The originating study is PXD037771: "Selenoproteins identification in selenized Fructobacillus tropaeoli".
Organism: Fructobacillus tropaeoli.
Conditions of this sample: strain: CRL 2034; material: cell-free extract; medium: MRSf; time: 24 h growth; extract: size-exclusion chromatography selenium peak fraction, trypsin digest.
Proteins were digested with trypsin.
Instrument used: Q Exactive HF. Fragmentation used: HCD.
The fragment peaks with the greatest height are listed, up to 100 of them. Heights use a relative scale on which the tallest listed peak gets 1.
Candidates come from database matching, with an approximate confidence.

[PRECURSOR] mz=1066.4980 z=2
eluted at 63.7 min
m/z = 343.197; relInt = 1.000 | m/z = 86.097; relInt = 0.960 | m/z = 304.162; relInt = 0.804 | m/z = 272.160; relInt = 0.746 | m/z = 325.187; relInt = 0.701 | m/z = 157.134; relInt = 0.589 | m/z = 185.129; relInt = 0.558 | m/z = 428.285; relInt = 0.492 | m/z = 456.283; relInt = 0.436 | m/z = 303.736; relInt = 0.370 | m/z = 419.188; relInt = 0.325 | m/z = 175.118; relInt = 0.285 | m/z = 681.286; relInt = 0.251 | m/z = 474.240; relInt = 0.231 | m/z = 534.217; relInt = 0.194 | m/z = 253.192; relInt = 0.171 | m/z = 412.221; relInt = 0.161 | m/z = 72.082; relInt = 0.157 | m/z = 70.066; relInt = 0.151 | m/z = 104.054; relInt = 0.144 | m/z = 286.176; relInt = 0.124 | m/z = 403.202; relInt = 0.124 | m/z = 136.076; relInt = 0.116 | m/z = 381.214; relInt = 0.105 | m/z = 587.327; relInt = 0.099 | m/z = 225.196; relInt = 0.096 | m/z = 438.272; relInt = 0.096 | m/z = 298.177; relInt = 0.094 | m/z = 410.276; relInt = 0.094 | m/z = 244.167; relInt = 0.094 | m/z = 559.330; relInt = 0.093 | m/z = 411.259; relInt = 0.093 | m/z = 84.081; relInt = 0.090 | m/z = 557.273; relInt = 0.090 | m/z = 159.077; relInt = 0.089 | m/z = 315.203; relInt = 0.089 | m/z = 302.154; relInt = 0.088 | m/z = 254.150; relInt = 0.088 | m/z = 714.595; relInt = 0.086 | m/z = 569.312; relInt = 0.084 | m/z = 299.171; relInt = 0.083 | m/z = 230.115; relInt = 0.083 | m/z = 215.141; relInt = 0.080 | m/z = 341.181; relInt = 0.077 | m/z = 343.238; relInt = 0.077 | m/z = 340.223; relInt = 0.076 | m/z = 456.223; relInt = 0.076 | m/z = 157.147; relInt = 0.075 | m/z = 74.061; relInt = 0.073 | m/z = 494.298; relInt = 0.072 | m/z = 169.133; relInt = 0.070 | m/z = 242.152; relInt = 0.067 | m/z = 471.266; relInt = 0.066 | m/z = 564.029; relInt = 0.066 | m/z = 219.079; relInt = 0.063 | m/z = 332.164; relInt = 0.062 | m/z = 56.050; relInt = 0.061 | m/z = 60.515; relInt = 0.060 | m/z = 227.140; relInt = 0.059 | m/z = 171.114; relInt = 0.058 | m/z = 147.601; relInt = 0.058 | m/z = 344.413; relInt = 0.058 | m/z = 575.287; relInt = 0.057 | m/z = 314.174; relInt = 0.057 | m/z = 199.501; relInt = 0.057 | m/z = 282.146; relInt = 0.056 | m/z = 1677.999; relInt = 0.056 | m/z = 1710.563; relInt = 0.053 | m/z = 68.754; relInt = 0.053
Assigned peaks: 175.12 y1, 304.16 y2, 419.19 y3, 534.22 y4, 681.29 y5, 185.13 b2, 286.18 b3, 343.20 b4, 456.28 b5, 587.33 b6, 325.19 b4-H2O, 438.27 b5-H2O, 569.31 b6-H2O, 157.13 a2, 315.20 a4, 428.29 a5, 559.33 a6, 159.08 internal TG, 171.11 internal GL, 215.14 internal IT, 219.08 internal MS, 254.15 internal ITG-H2O, 272.16 internal ITG, 302.15 internal GLM, 332.16 internal LMS, 403.20 internal TGLM, 74.06 imm T, 86.10 imm L/I, 104.05 imm M, 136.08 imm Y
Candidate sequences:
1. AITGLMSYSDGEIIFDDER | 0.99
Molecular formula: C92H142N22O34S | Calculated mass: 2130.9780 Da | Precursor mass error: +1.6 ppm | Backbone bonds with an ion: 10 of 18 | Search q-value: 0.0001 | Taxon: Fructobacillus tropaeoli | Precursor neutral mass: 2130.981 Da | Stretches of unproven order: A1-I2, S7-I14